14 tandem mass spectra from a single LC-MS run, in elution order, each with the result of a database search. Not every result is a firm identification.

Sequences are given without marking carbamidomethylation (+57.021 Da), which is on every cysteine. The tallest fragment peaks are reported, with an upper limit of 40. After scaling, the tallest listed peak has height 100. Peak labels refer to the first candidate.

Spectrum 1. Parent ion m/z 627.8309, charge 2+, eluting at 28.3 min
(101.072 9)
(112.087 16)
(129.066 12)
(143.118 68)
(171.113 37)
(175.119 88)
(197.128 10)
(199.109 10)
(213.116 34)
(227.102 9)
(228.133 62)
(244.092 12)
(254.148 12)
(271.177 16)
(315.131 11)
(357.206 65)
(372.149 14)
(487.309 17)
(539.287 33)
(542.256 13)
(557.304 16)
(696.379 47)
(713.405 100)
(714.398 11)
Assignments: y1 +R at 175.12; y4 +VGR at 487.31; y6 +PE at 713.41; y6++ at 357.21; b2 +GL at 171.11; b3 +G at 228.13; b7 at 542.26; y6-NH3 at 696.38; a2 at 143.12; GA-CO internal at 101.07; GA internal at 129.07; PE-CO internal at 199.11; PE internal at 227.10; GAD internal at 244.09; AGAD internal at 315.13; immonium R-NH3 at 112.09
Candidate: GLGAGADPEVGRR (90%)
PTMs: none
Calculated monoisotopic mass: 1253.6476 Da
Bond coverage: 5 of 12
Observed mass: 1253.647 Da

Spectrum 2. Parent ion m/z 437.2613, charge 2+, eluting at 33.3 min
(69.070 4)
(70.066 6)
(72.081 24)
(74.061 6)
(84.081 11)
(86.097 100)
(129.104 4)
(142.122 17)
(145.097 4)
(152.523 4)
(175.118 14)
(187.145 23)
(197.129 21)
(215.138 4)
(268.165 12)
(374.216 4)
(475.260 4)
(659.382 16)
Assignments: y1 +R at 175.12; y4 +AGA at 374.22; y5 +T at 475.26; y7 +AL at 659.38; b2 +IT at 215.14; b2-H2O at 197.13; b3-H2O at 268.17; a2 at 187.15; immonium T at 74.06; immonium L/I at 86.10
Candidate: ITALTAGAR (99%)
PTMs: none
Calculated monoisotopic mass: 872.5080 Da
Bond coverage: 4 of 8
Observed mass: 872.508 Da

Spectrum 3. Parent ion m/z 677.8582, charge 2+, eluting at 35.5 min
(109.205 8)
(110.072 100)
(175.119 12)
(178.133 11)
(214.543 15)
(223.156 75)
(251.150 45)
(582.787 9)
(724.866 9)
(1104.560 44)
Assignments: y1 +R at 175.12; y10 at 1104.56; b2 +HI at 251.15; a2 at 223.16; immonium H at 110.07
Candidate: HITESINGSLQR (60%)
Observed mass: 1353.702 Da

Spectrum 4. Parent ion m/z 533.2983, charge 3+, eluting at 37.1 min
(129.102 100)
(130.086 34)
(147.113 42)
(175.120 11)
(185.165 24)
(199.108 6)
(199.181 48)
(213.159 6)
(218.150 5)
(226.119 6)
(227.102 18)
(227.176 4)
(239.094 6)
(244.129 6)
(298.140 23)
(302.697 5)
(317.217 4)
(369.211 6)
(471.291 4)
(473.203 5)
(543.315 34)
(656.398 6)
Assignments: y1 +K at 147.11; y3 +AV at 317.22; y5 +PE at 543.32; y6 +L at 656.40; b2 +LI at 227.18; y1-H2O at 129.10; y1-NH3 at 130.09; a2 at 199.18; PE-CO internal at 199.11; PE internal at 227.10; KD internal at 244.13; PEA internal at 298.14
Candidate: LIKDNDDKLPEAVK (90%)
PTMs: none
Calculated monoisotopic mass: 1596.8723 Da
Bond coverage: 5 of 13
Observed mass: 1596.873 Da

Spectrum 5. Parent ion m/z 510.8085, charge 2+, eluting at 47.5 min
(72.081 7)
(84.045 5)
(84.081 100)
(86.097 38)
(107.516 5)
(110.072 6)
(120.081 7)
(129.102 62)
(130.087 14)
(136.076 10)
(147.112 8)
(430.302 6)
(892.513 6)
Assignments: y1 +K at 147.11; y4 +LGL at 430.30; y8 at 892.51; y1-H2O at 129.10; y1-NH3 at 130.09; immonium V at 72.08; immonium E-H2O at 84.05; immonium K-NH3 at 84.08; immonium L/I at 86.10; immonium Y at 136.08
Candidate: KYAEVLGLK (90%)
PTMs: none
Calculated monoisotopic mass: 1019.6015 Da
Bond coverage: 3 of 8
Observed mass: 1019.602 Da

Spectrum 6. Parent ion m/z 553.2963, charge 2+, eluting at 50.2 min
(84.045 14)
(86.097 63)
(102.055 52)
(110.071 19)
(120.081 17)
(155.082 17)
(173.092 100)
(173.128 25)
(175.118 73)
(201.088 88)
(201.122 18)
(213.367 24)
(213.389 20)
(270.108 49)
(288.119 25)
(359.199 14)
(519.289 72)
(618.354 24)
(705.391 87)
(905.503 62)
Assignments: y1 +R at 175.12; y5 at 519.29; y6 +V at 618.35; y7 +S at 705.39; y9 +SL at 905.50; b2 +AE at 201.09; b3 +S at 288.12; b3-H2O at 270.11; a2 at 173.09; SL-CO internal at 173.13; SL internal at 201.12; immonium E-H2O at 84.05; immonium L/I at 86.10; immonium E at 102.06
Candidate: AESLSVGLSSR (99%)
PTMs: none
Calculated monoisotopic mass: 1104.5775 Da
Bond coverage: 6 of 10
Observed mass: 1104.578 Da

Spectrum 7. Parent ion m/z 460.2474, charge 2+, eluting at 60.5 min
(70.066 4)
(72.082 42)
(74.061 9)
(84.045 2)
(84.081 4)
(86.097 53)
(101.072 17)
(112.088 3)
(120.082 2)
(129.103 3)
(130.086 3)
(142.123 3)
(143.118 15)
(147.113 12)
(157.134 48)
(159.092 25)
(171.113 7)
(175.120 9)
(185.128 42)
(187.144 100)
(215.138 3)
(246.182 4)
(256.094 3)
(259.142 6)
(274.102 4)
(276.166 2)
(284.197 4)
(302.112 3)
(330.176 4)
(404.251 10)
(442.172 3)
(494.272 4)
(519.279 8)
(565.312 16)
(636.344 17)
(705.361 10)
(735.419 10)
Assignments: y1 +K at 147.11; y2 +V at 246.18; y4 +SA at 404.25; y5 +D at 519.28; y6 +W at 705.36; b2 +TL at 215.14; y1-H2O at 129.10; y1-NH3 at 130.09; a1 at 74.06; a2 at 187.14; AV-CO internal at 143.12; AV internal at 171.11; DSA-H2O internal at 256.09; DSA internal at 274.10; WD internal at 302.11; immonium V at 72.08; immonium K-NH3 at 84.08; immonium L/I at 86.10; immonium W at 159.09
Candidate: TLWDSAVK (99%)
PTMs: none
Calculated monoisotopic mass: 918.4811 Da
Bond coverage: 5 of 7
Observed mass: 918.480 Da
Probable co-eluting peptide: ALVAAFATR/2 at m/z 460.27, with y1 at 175.12; b2 at 185.13; y2 at 276.17; b3 at 284.20; y4 at 494.27; y5 at 565.31; y6 at 636.34; y7 at 735.42

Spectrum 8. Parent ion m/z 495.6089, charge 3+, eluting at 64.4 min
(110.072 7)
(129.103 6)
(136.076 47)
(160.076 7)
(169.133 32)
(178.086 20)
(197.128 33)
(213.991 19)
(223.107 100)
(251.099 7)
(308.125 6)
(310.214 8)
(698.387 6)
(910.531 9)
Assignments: y6 at 698.39; y8 +IV at 910.53; b2 +SY at 251.10; b3 +G at 308.13; y1-H2O at 129.10; a2 at 223.11; PV-CO internal at 169.13; PV internal at 197.13; PVI internal at 310.21; immonium H at 110.07; immonium Y at 136.08
Candidate: SYGAPVIVHAITEK (90%)
PTMs: none
Calculated monoisotopic mass: 1483.8035 Da
Bond coverage: 4 of 13
Observed mass: 1483.805 Da

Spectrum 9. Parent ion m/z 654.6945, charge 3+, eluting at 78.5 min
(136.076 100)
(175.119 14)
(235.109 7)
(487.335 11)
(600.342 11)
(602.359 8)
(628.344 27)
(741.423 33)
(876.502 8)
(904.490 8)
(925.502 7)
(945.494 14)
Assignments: y1 +R at 175.12; y4 +KIA at 487.34; y5 +D at 602.36; y8 +DEV at 945.49; b6 at 628.34; b7 +I at 741.42; b8 +Y at 904.49; immonium Y at 136.08
Candidate: RAETGIIYIDEVDKIAR (90%)
PTMs: none
Calculated monoisotopic mass: 1961.0582 Da
Bond coverage: 7 of 16
Observed mass: 1961.062 Da

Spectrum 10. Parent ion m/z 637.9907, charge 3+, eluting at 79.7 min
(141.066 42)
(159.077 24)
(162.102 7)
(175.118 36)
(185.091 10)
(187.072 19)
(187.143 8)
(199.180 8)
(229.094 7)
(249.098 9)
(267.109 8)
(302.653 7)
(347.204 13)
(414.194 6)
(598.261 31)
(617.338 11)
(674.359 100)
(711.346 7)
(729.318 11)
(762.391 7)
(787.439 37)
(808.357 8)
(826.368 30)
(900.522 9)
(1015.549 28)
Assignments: y1 +R at 175.12; y3 +AT at 347.20; y6 +GNV at 617.34; y7 +G at 674.36; y8 +I at 787.44; y9 +I at 900.52; y10 +D at 1015.55; b2 +AD at 187.07; y14-H2O++ at 762.39; a2 at 159.08; PS internal at 185.09; GGN internal at 229.09; EH-H2O internal at 249.10; EH internal at 267.11; PSFEH internal at 598.26; PSFEHI internal at 711.35
Candidate: ADPSFEHIDIIGGNVATR (90%)
PTMs: none
Calculated monoisotopic mass: 1910.9486 Da
Bond coverage: 8 of 17
Observed mass: 1910.950 Da

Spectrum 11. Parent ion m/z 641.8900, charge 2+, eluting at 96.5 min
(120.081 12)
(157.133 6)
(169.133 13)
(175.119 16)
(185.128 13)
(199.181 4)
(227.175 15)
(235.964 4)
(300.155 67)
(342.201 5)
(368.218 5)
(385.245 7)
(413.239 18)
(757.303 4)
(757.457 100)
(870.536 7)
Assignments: y1 +R at 175.12; y7 at 757.46; y8 +L at 870.54; b2 +LA at 185.13; b3 +D at 300.16; b4 +L at 413.24; a2 at 157.13; a4 at 385.25; LL-CO internal at 199.18; LL internal at 227.18; DLL internal at 342.20
Candidate: LADLLPVATLTR (90%)
PTMs: none
Calculated monoisotopic mass: 1281.7656 Da
Bond coverage: 5 of 11
Observed mass: 1281.765 Da

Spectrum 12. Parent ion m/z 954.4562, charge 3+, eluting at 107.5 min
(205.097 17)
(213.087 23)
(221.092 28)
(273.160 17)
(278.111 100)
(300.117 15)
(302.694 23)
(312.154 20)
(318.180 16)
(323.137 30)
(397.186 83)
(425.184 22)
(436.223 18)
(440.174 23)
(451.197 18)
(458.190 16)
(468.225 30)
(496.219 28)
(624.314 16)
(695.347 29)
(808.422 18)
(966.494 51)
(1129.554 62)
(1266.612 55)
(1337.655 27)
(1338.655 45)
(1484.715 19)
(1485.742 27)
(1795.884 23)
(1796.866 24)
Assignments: y4 at 436.22; y6 +ST at 624.31; y7 +A at 695.35; y8 +I at 808.42; y10 +SA at 966.49; y11 +Y at 1129.55; y12 +H at 1266.61; y13 +A at 1337.66; y14 +F at 1484.72; y17 +PDV at 1795.88; b2 +GY at 221.09; b3 +G at 278.11; b4 +F at 425.18; a4 at 397.19; GF internal at 205.10; PD internal at 213.09; PSD internal at 300.12; PDV internal at 312.15; GFI internal at 318.18
Candidate: GYGFIAPSDGTPDVFAHYSAIASTGGFR (90%)
PTMs: none
Calculated monoisotopic mass: 2860.3457 Da
Bond coverage: 13 of 27
Observed mass: 2860.347 Da

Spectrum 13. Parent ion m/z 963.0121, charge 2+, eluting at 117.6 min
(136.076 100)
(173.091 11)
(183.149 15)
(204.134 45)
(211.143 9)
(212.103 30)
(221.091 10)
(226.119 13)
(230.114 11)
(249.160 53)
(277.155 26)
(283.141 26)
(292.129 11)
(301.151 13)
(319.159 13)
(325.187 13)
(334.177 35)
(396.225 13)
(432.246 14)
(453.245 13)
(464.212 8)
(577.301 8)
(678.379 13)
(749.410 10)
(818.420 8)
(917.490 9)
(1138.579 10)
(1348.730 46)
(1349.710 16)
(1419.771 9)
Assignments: y2 +GK at 204.13; y3 +D at 319.16; y4 +L at 432.25; y6 +FV at 678.38; y7 +A at 749.41; y10 +NQF at 1138.58; y12 +PL at 1348.73; y13 +A at 1419.77; b2 +LY at 277.16; b3 +G at 334.18; b6 +ATA at 577.30; y3-H2O at 301.15; a2 at 249.16; AT internal at 173.09; PL-CO internal at 183.15; PL internal at 211.14; GAT-H2O internal at 212.10; YG internal at 221.09; GAT internal at 230.11; YGA internal at 292.13; PLN internal at 325.19; APLN internal at 396.23; PLNQ internal at 453.25; immonium Y at 136.08
Candidate: LYGATAPLNQFAFVLDGK (99%)
PTMs: none
Calculated monoisotopic mass: 1924.0094 Da
Bond coverage: 10 of 17
Observed mass: 1924.010 Da

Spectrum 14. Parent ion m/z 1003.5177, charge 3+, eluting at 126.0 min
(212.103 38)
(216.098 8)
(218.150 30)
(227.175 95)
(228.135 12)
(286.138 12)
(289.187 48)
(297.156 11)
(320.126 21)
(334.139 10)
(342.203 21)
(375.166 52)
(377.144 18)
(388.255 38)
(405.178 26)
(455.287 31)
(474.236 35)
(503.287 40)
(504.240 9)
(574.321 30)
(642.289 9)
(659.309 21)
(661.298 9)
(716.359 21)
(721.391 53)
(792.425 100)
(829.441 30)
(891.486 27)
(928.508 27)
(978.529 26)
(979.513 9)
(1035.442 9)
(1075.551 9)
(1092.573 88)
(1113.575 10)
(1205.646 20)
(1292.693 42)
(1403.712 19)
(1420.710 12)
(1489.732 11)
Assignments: y2 +AK at 218.15; y3 +A at 289.19; y4 +V at 388.26; y5 +D at 503.29; y6 +A at 574.32; y7 +F at 721.39; y8 +A at 792.43; y9 +V at 891.49; y10 +S at 978.53; y11 +N at 1092.57; y12 +I at 1205.65; y13 +S at 1292.69; b2 +IL at 227.18; b4 +LD at 455.29; b7 +PNY at 829.44; b8 +V at 928.51; b10 +NA at 1113.58; b14 at 1489.73; y11-NH3 at 1075.55; y14-NH3 at 1403.71; PN internal at 212.10; QS internal at 216.10; VQ internal at 228.14; ADV internal at 286.14; FGD internal at 320.13; FAD internal at 334.14; LLD internal at 342.20; PNY internal at 375.17; GFGD internal at 377.14; AFAD internal at 405.18; PNYV internal at 474.24
Candidate: ILLDPNYVNAGFGDVQSINSVAFADVAAK (99%)
PTMs: none
Calculated monoisotopic mass: 3007.5291 Da
Bond coverage: 18 of 28
Observed mass: 3007.531 Da

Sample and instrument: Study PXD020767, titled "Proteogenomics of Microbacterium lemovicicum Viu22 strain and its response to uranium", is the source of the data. Material from Microbacterium sp. LEw-1055 was analysed. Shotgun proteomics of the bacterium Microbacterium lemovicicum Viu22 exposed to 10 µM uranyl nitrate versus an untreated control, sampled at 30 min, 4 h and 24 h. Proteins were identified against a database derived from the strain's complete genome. Proteins were subjected to digestion with trypsin. Instrument for these spectra: Q Exactive HF.